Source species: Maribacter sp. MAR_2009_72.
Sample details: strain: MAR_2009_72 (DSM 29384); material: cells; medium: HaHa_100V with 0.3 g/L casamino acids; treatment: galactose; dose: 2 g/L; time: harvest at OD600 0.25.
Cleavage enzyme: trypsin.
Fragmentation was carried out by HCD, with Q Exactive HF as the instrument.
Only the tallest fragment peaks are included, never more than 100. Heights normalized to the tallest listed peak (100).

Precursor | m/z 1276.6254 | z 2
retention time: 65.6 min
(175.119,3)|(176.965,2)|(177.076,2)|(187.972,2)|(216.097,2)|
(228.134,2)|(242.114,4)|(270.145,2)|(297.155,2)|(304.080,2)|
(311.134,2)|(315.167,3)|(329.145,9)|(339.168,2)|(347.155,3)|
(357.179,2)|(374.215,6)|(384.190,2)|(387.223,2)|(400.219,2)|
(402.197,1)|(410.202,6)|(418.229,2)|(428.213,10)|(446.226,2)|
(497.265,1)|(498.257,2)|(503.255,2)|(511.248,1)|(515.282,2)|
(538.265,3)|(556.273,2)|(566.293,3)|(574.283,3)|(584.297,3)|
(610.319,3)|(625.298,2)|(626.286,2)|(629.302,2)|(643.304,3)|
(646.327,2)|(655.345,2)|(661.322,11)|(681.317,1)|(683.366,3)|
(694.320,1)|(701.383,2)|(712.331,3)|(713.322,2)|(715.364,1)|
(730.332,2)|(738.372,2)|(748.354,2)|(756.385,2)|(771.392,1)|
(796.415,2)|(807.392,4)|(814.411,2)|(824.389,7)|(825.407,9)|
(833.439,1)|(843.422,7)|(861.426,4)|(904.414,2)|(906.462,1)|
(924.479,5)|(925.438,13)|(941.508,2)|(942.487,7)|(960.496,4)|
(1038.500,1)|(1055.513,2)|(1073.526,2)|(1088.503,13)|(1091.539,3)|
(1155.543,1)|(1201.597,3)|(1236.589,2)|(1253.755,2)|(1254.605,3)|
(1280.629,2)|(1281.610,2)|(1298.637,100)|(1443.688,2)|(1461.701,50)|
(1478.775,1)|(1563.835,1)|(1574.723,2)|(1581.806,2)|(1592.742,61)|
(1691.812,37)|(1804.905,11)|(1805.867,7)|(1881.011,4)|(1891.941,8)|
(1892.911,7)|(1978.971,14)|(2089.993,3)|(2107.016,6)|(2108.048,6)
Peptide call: STASVQSSLVMYPIYTYGTEAQR (99%)
Modified residues: none
Elemental formula: C112H174N28O38S
Mass error: +3.8 ppm
Explained intensity: 76%
Backbone bonds with an ion: 16 of 22
Neutral mass: 2551.236 Da
Residues whose order the peaks leave open: S1-S4, Y17-T19, A21-Q22
Fragment matches: 175.119 is y1; 216.097 is QS internal; 228.134 is VQ internal; 242.114 is b3-H2O; 297.155 is SVQ-H2O internal; 315.167 is SVQ internal; 329.145 is b4-H2O; 347.155 is b4; 374.215 is y3; 387.223 is SSLV internal; 402.197 is SVQS internal; 418.229 is a5; 428.213 is b5-H2O; 446.226 is b5; 503.255 is y4; 556.273 is b6-H2O; 574.283 is b6; 643.304 is b7-H2O; 661.322 is b7; 730.332 is b8-H2O; 748.354 is b8; 824.389 is y7; 833.439 is a9; 843.422 is b9-H2O; 861.426 is b9; 925.438 is y8; 942.487 is b10-H2O; 960.496 is b10; 1073.526 is b11-H2O; 1088.503 is y9; 1091.539 is b11; 1201.597 is y10; 1236.589 is b12-H2O; 1254.605 is b12; 1280.629 is y11-H2O; 1281.610 is y11-NH3; 1298.637 is y11; 1443.688 is y12-H2O; 1461.701 is y12; 1574.723 is y13-H2O; 1592.742 is y13; 1691.812 is y14; 1804.905 is y15; 1978.971 is y17; 2089.993 is y18-NH3; 2107.016 is y18